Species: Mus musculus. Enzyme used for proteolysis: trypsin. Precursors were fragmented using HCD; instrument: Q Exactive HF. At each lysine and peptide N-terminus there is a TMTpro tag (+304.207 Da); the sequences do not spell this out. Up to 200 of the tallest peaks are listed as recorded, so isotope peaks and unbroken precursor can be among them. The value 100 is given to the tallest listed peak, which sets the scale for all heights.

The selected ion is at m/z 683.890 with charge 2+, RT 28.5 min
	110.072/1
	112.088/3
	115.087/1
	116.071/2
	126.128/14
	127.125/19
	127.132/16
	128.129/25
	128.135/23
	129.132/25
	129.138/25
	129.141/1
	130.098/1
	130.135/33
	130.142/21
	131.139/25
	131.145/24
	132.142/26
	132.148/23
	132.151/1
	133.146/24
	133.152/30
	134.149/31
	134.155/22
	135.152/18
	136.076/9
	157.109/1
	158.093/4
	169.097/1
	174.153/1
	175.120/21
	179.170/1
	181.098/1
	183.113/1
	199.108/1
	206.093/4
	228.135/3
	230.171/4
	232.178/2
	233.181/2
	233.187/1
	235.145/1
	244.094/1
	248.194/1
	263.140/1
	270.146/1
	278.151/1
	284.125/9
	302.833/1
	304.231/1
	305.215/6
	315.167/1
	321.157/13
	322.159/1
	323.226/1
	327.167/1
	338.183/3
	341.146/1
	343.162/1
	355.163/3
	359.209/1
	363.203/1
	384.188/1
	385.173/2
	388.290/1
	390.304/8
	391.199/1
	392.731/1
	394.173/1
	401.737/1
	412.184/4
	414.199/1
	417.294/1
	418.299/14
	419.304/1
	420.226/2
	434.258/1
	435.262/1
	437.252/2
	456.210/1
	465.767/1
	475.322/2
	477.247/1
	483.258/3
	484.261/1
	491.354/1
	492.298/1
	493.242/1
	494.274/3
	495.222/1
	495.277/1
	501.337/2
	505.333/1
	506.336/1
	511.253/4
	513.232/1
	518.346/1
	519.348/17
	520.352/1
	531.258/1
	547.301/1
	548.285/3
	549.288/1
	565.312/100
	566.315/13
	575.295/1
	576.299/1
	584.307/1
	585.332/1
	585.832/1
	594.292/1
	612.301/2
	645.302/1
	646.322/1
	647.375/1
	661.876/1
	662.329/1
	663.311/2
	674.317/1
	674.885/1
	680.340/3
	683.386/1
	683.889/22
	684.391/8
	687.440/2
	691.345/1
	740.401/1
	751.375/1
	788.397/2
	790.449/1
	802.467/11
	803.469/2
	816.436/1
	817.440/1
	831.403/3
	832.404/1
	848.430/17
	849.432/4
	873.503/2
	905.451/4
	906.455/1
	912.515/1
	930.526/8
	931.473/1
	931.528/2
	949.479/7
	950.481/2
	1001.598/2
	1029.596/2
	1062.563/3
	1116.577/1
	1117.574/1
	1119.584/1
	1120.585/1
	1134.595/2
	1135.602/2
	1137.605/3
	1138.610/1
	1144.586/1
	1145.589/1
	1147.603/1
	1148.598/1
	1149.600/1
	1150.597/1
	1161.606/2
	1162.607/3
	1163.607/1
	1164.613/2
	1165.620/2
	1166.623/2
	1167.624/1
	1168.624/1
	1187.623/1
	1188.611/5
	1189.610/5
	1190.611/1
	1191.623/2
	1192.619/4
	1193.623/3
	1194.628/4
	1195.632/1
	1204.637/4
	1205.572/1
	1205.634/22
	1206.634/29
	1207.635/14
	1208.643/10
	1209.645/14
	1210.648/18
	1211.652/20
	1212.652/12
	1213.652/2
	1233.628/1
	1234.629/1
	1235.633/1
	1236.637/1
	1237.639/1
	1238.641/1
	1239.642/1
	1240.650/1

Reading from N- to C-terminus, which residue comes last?
Residue: arginine (R).

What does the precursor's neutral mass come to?
By the relation M = (m/z − 1.00728) × 2, M is 1365.765 Da.

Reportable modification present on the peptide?
No reportable modification.

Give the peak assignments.
immonium R-NH3	112.088
reporter	126.128
reporter	127.125
reporter	127.132
reporter	128.129
reporter	128.135
reporter	129.132
reporter	129.138
reporter	129.141
reporter	130.135
reporter	130.142
reporter	131.139
reporter	131.145
reporter	132.142
reporter	132.148
reporter	132.151
reporter	133.146
reporter	133.152
reporter	134.149
reporter	134.155
reporter	135.152
immonium Y	136.076
y1-H2O	157.109
y1-NH3	158.093
int PA	169.097
y1	175.120
int TP-H2O	181.098
int TP	199.108
int AGV	228.135
int VY-CO	235.145
int DAG	244.094
int VY	263.140
int TPA	270.146
int PAD	284.125
cleaved tag	305.215
y2-NH3	321.157
y2-NH3 iso1	322.159
y2	338.183
int DAGV	343.162
int PADA	355.163
int TPAD	385.173
a1	390.304
int AGVY	391.199
int PADAG	412.184
b1	418.299
b1 iso1	419.304
y3-NH3	420.226
y3	437.252
y4-NH3	477.247
a2	491.354
y4	494.274
y4 iso1	495.277
b2-H2O	501.337
int PADAGV	511.253
b2	519.348
b2 iso1	520.352
y5-NH3	548.285
y5-NH3 iso1	549.288
y5	565.312
y5 iso1	566.315
y6-H2O	662.329
y6-NH3	663.311
prec-H2O++	674.885
y6	680.340
prec++	683.889
prec++ iso1	684.391
b4	687.440
y7	751.375
b5	802.467
b5 iso1	803.469
y8-NH3	831.403
y8-NH3 iso1	832.404
y8	848.430
y8 iso1	849.432
b6	873.503
b7-H2O	912.515
b7	930.526
y9-H2O	931.473
b7 iso1	931.528
y9	949.479
y9 iso1	950.481
a8	1001.598
b8	1029.596

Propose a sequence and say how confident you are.
LTPADAGVYR (prob. 99%)

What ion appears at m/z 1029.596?
The peak at m/z 1029.596 is assigned to b8, which represents the first 8 residues (LTPADAGV), charge 1+.